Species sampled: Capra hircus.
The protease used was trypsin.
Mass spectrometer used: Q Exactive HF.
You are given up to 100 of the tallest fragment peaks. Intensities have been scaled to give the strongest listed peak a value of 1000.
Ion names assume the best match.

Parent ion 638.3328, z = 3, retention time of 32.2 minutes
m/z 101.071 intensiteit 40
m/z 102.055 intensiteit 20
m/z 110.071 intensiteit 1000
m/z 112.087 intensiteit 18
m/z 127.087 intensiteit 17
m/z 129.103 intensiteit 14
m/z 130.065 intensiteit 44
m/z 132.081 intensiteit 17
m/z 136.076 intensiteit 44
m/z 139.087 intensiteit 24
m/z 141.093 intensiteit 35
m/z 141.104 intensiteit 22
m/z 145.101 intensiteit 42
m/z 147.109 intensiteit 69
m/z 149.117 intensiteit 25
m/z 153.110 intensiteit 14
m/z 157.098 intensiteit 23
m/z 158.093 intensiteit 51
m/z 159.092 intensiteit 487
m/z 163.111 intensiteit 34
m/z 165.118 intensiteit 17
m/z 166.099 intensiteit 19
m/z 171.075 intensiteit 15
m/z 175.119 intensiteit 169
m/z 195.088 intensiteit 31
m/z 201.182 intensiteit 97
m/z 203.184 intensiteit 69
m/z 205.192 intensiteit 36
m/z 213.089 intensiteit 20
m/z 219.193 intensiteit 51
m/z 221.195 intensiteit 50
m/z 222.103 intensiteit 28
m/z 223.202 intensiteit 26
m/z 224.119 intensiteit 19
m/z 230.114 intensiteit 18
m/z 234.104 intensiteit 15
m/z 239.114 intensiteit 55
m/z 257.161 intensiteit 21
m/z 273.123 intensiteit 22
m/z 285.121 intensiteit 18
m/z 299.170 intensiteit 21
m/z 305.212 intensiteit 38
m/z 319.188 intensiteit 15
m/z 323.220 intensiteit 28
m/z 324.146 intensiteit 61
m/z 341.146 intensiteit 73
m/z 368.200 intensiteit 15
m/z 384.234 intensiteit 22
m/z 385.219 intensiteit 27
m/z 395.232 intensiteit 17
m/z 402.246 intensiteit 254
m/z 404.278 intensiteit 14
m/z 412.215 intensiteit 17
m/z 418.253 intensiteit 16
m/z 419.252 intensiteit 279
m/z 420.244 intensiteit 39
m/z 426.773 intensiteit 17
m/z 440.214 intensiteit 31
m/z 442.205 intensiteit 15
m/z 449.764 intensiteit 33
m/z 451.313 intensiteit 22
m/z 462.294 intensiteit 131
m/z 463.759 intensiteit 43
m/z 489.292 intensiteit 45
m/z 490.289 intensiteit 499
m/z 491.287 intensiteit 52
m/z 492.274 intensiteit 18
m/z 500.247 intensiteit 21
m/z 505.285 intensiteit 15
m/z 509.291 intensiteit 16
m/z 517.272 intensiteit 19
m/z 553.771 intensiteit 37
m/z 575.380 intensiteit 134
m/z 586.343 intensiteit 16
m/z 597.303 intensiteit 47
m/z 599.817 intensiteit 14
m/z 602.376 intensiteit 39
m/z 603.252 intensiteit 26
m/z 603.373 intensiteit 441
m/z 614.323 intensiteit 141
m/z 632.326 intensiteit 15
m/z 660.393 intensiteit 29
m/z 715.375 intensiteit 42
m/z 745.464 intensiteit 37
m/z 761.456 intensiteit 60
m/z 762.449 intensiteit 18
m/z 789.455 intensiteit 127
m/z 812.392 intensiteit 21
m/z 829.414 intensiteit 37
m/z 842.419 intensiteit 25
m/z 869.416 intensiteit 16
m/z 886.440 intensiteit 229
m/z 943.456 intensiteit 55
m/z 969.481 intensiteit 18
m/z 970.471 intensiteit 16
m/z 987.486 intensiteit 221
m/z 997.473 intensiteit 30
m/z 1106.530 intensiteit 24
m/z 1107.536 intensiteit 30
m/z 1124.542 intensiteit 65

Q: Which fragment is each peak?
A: 175.12 y1+, 402.25 y3+, 517.27 y4+, 614.32 y5+, 715.38 y6+, 829.41 y7+, 886.44 y8+, 987.49 y9+, 1124.54 y10+, 419.25 b1+, 490.29 b2+, 603.37 b3+, 789.46 b4+, 463.76 b5++, 599.82 b8++, 158.09 y1-NH3+, 257.16 y2-NH3+, 384.23 y3-H2O+, 385.22 y3-NH3+, 500.25 y4-NH3+, 597.30 y5-NH3+, 812.39 y7-NH3+, 869.42 y8-NH3+, 969.48 y9-H2O+, 970.47 y9-NH3+, 1106.53 y10-H2O+, 553.77 y10-H2O++, 586.34 b3-NH3+, 505.29 b6-H2O++, 462.29 a2+, 575.38 a3+, 761.46 a4+, 632.33 precursor-H2O+++, 213.09 internal PD, 239.11 internal HT, 324.15 internal WH, 341.15 internal PDQ, 440.21 internal PDQV, 101.07 imm Q, 110.07 imm H, 112.09 imm R-NH3, 159.09 imm W, 305.21 intact tag, 1107.54 y10-H2O+ M+1

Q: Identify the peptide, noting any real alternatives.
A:
  (+304.21)-NALWHTGNTPDQVR (confidence 99%)

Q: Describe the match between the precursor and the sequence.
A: We calculate m/z 638.3359, so the error is -4.8 ppm.

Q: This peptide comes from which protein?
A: TSP C-terminal domain-containing protein (A0A8C2S9S5), residues 376 to 389.

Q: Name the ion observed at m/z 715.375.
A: mz=715.375; ion=y6+; description=the last 6 residues (TPDQVR), charge 1+

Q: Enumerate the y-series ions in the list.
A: y1, y3, y4, y5, y6, y7, y8, y9 and y10.